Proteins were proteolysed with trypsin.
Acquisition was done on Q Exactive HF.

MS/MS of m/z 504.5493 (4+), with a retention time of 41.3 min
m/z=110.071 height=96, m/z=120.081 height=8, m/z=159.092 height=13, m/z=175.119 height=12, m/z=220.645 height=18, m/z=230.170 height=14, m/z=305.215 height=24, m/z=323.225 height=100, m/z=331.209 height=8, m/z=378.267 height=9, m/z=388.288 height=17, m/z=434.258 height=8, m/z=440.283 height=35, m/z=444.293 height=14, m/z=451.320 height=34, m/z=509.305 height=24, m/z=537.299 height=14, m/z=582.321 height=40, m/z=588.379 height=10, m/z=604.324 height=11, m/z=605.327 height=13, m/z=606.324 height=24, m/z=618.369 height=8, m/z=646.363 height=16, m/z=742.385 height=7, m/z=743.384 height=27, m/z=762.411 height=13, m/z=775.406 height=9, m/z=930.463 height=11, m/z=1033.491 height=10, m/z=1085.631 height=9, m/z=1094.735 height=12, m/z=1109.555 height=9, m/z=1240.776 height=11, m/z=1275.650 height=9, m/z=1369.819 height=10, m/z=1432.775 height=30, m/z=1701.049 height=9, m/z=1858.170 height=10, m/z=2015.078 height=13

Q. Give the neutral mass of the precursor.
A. 2014.168 Da, calculated as (m/z − 1.00728) × 4.

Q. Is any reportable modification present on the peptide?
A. Yes, modified as follows: a TMTpro tag on the N-terminus, a TMTpro tag on K8 and a TMTpro tag on K9.

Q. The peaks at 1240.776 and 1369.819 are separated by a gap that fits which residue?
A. Gap of 129.043 observed, consistent with residue mass 129.043 for glutamate (E).

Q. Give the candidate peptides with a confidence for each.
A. (+304.21)-GFHEEEVK(+304.21)K(+304.21) [0.99]

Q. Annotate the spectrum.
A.
110.071: immonium H
120.081: immonium F
305.215: cleaved tag
451.320: y1
509.305: b2
618.369: a3
646.363: b3
775.406: b4
1033.491: b6
1240.776: y5
1369.819: y6

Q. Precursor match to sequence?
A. Since the calculated m/z is 504.5490, the error works out to +0.6 ppm.

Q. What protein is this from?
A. Ethylmalonyl-CoA decarboxylase (Echdc1, Q6AYG5), residues 29 to 37.